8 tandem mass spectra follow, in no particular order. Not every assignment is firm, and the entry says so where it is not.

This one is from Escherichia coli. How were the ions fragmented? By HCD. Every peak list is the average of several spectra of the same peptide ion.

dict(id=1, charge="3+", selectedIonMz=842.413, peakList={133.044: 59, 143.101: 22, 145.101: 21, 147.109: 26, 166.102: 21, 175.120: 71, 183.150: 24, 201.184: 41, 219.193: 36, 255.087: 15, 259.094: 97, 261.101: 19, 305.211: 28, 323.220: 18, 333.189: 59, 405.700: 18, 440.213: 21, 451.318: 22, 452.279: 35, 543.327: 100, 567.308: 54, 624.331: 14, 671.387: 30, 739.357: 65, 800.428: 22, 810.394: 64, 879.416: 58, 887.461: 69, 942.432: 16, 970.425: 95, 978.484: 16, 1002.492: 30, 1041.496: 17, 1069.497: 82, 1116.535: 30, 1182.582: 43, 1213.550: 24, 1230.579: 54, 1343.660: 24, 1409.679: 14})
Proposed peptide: [+304.2054]-FDGN[+0.9840]AC[+57.0215]VLLNNN[+0.9840]SEQPIGTR
Certainty: 0.95
Mods: an iTRAQ 8-plex tag on the N-terminus, deamidation on N4, carbamidomethylation on C6 and deamidation on N12
Matched intensity: 69%
Protein: Large ribosomal subunit protein uL14 (rplN, P0ADY3)
Protein positions: 79-98
What each peak is:
133.044: imm. C(cam)
175.120: y1
305.211: tag ion
333.189: y3
452.279: b1
543.327: y5
567.308: b2
624.331: b3
671.387: y6
739.357: b4
800.428: y7
810.394: b5
887.461: y8
942.432: a6
970.425: b6
1002.492: y9
1041.496: a7
1069.497: b7
1116.535: y10
1182.582: b8
1213.550: y11-NH3
1230.579: y11
1343.660: y12

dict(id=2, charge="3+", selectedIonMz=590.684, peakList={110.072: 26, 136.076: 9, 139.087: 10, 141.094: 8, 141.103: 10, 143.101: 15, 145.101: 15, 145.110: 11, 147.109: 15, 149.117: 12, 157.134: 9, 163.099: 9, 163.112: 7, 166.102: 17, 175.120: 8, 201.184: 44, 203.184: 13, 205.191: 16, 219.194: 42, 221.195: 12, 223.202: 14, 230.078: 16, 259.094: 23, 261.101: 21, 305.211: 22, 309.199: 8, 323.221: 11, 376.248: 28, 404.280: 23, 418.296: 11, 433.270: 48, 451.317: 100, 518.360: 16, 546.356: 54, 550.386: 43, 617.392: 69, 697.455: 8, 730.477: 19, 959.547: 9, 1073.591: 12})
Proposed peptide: [+304.2054]-AGIALNDNFVK[+304.2054]
Certainty: 0.99
Mods: an iTRAQ 8-plex tag on the N-terminus and an iTRAQ 8-plex tag on K11
Matched intensity: 51%
Protein: Glyceraldehyde-3-phosphate dehydrogenase A (gapA, P0A9B2)
Protein positions: 297-307
What each peak is:
230.078: ND internal
305.211: tag ion
376.248: b1
433.270: b2
451.317: y1
518.360: a3
546.356: b3
550.386: y2
617.392: b4
697.455: y3
730.477: b5
959.547: b7
1073.591: b8

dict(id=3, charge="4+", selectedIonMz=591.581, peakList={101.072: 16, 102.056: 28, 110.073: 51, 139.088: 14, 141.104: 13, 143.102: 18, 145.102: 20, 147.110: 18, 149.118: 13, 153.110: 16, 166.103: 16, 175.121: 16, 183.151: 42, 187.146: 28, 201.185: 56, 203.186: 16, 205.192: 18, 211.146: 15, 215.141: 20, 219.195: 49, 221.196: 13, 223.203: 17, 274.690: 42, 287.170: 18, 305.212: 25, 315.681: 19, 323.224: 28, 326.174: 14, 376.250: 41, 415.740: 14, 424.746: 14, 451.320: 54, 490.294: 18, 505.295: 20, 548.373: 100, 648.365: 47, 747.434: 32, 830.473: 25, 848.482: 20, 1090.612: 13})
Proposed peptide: [+304.2054]-ANTGVTLEPIN[+0.9840]SQNAPK[+304.2054]
Certainty: 0.50
Could also be: [+304.2054]-ANTGVTLEPINSQN[+0.9840]APK[+304.2054] (0.45)
Protein: Glutamate/gamma-aminobutyrate antiporter (gadC, P63235)
Protein positions: 473-489
What each peak is for the leading candidate:
101.072: imm. Q
102.056: imm. E
274.690: y2(2+)
305.212: tag ion
326.174: PIN[+0.9840] internal
376.250: b1
451.320: y1
490.294: b2
548.373: y2
648.365: b4
747.434: b5
830.473: b6-H2O
848.482: b6
1090.612: b8

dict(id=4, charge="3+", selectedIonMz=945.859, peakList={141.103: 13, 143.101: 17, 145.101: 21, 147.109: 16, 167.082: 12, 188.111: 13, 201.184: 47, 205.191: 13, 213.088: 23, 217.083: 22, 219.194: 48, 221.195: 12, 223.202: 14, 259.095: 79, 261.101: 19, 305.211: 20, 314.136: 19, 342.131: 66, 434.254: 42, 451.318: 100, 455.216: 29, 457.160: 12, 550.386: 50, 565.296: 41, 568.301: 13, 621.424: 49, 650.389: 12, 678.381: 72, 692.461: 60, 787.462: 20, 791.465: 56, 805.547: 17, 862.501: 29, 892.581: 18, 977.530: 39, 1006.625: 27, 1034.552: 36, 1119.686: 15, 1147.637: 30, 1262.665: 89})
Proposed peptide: [+304.2054]-EMLIADGIDPN[+0.9840]ELLNSLAAVK[+304.2054]
Certainty: 0.98
Mods: an iTRAQ 8-plex tag on the N-terminus, deamidation on N11 and an iTRAQ 8-plex tag on K21
Matched intensity: 71%
Protein: DNA-binding protein H-NS (hns, P0ACF8)
Protein positions: 63-83
What each peak is:
213.088: DP internal
305.211: tag ion
342.131: PN[+0.9840]E internal
434.254: b1
451.318: y1
455.216: PN[+0.9840]EL internal
457.160: DPN[+0.9840]E internal
550.386: y2
565.296: b2
568.301: PN[+0.9840]ELL internal
621.424: y3
650.389: a3
678.381: b3
692.461: y4
787.462: y12(2+)
791.465: b4
805.547: y5
862.501: b5
892.581: y6
977.530: b6
1006.625: y7
1034.552: b7
1147.637: b8
1262.665: b9

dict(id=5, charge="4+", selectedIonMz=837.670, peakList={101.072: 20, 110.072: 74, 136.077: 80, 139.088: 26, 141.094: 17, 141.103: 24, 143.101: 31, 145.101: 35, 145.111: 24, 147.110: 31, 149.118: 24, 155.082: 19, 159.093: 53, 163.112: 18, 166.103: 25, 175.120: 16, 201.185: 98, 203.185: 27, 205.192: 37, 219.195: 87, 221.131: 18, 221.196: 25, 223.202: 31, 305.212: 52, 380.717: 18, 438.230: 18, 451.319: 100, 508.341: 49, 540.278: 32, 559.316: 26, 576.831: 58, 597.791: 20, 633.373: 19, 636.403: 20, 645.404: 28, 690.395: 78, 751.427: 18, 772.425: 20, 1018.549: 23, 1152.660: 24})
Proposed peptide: [+304.2054]-FRPYVGAGINYTTFFDN[+0.9840]GFN[+0.9840]DHGK[+304.2054]
Certainty: 0.90
Mods: an iTRAQ 8-plex tag on the N-terminus, deamidation on N17, deamidation on N20 and an iTRAQ 8-plex tag on K24
Matched intensity: 45%
Protein: Outer membrane protein W (ompW, P0A915)
Protein positions: 117-140
What each peak is:
110.072: imm. H
136.077: imm. Y
305.212: tag ion
380.717: y4(2+)
438.230: y5(2+)
451.319: y1
508.341: y2
540.278: y7(2+)
576.831: b8(2+)
597.791: y8(2+)
633.373: b9(2+)
645.404: y3
690.395: b10(2+)
1152.660: b8

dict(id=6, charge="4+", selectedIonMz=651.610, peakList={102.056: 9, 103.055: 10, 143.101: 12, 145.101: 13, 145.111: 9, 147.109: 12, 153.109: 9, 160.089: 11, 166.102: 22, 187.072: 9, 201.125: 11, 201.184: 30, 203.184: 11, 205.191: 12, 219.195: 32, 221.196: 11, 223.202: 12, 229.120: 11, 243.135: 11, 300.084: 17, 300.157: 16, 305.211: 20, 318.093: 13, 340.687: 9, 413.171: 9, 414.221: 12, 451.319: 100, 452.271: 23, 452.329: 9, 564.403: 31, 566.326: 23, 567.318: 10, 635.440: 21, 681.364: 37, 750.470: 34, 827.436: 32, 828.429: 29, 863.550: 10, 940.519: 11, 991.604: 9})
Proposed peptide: [+304.2054]-FNNFIN[+0.9840]DSLLEGAIDALK[+304.2054]
Certainty: 0.95
Mods: an iTRAQ 8-plex tag on the N-terminus, deamidation on N6 and an iTRAQ 8-plex tag on K18
Matched intensity: 58%
Protein: 6,7-dimethyl-8-ribityllumazine synthase (ribE, P61714)
Protein positions: 22-39
What each peak is:
102.056: imm. E
187.072: EG internal
201.125: SL internal
229.120: IN[+0.9840] internal
243.135: LE internal
300.084: N[+0.9840]DS-H2O internal
300.157: LEG internal
305.211: tag ion
318.093: N[+0.9840]DS internal
451.319: y1
452.329: y1 iso1
564.403: y2
566.326: b2
635.440: y3
750.470: y4
827.436: b4
828.429: b4 iso1
863.550: y5
940.519: b5
991.604: y7

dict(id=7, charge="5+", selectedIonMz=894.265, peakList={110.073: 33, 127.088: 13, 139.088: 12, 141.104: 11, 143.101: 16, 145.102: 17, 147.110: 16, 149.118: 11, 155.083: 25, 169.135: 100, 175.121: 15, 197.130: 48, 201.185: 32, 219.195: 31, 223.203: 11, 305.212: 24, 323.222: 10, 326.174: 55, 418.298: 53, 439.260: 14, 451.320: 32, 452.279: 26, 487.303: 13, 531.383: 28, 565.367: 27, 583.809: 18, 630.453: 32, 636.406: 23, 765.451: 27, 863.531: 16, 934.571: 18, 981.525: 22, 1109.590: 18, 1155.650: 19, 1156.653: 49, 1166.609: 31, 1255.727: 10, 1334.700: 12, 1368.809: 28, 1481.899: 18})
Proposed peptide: [+304.2054]-FLAETDQGPVPVEITAVEDDHVVVDGN[+0.9840]HMLAGQNLK[+304.2054]
Certainty: 0.90
Mods: an iTRAQ 8-plex tag on the N-terminus, deamidation on N27 and an iTRAQ 8-plex tag on K36
Matched intensity: 36%
Protein: FKBP-type peptidyl-prolyl cis-trans isomerase SlyD (slyD, P0A9K9)
Protein positions: 96-131
What each peak is:
110.073: imm. H
305.212: tag ion
326.174: PVE internal
439.260: y9(3+)
451.320: y1
452.279: b1
565.367: b2
636.406: b3
765.451: b4
863.531: y5
934.571: y6
981.525: b6
1109.590: b7
1166.609: b8

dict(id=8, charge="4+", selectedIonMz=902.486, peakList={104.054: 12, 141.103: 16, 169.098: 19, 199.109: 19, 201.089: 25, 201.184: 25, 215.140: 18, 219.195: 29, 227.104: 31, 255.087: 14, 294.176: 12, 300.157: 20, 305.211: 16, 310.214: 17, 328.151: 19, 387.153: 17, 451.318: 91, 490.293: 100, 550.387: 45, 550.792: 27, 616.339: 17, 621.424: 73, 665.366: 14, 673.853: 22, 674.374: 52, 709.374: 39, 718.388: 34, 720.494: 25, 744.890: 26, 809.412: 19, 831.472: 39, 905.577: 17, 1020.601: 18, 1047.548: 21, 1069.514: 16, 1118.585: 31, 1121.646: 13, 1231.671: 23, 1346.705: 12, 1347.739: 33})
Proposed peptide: [+304.2054]-GQPMLN[+0.9840]TAIDAAEMILTLAPETN[+0.9840]GQVAVK[+304.2054]
Certainty: 0.99
Mods: an iTRAQ 8-plex tag on the N-terminus, deamidation on N6, deamidation on N23 and an iTRAQ 8-plex tag on K29
Matched intensity: 76%
Protein: Respiratory nitrate reductase 1 alpha chain (narG, P09152)
Protein positions: 942-970
What each peak is:
104.054: imm. M
141.103: AP-CO internal
169.098: AP internal
199.109: PE-CO internal
201.089: AE internal
215.140: LT internal
227.104: PE internal
300.157: AID internal
305.211: tag ion
328.151: PET internal
387.153: DAAE internal
451.318: y1
490.293: b2
550.387: y2
621.424: y3
665.366: y10-H2O(2+)
674.374: y10(2+)
718.388: b4
720.494: y4
831.472: b5
905.577: y6
1020.601: y7
1047.548: b7
1118.585: b8
1121.646: y8
1231.671: b9
1346.705: b10
1347.739: y10